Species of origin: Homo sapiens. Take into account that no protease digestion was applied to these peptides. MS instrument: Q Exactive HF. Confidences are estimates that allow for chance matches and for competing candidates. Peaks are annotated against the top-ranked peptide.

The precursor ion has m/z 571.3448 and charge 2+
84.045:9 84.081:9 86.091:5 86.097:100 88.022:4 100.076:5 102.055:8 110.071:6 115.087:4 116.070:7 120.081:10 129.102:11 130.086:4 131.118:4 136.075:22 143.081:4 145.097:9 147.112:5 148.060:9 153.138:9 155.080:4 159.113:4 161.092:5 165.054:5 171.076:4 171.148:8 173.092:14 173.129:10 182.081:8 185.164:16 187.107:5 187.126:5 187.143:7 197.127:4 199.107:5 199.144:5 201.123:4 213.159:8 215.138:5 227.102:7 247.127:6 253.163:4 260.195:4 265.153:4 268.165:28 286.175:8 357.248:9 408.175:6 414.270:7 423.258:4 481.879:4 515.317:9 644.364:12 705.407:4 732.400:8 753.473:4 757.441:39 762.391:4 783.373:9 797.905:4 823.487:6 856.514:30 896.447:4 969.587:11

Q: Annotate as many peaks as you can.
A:
y1 +K: 147.112
y2 +L: 260.195
y3 +P: 357.248
y4 +G: 414.270
y5 +T: 515.317
y6 +E: 644.364
y7 +I: 757.441
y8 +V: 856.514
y9 +I: 969.587
b2 +AT: 173.092
b3 +I: 286.175
y1-H2O: 129.102
y1-NH3: 130.086
b2-H2O: 155.080
b3-H2O: 268.165
a2: 145.097
IV-CO internal: 185.164
TI-CO internal: 187.143
TI-H2O internal: 197.127
IV internal: 213.159
TI internal: 215.138
E-H2O immonium: 84.045
K-NH3 immonium: 84.081
L/I immonium: 86.097
E immonium: 102.055

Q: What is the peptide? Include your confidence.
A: ATIVIETGPLK
Confidence in the match: 0.99